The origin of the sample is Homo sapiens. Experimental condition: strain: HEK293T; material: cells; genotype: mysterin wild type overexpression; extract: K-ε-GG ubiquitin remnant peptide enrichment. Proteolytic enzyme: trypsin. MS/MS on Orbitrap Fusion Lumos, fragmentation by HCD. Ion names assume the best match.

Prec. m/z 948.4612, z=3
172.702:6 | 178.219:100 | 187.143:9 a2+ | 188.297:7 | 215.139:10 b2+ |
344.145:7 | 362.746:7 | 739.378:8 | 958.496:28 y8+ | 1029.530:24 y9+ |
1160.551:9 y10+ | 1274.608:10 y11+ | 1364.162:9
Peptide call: TLIK(gg)LC(cam)YDAFTENMAGENQLLER - uncertain
Measured neutral mass: 2842.362 Da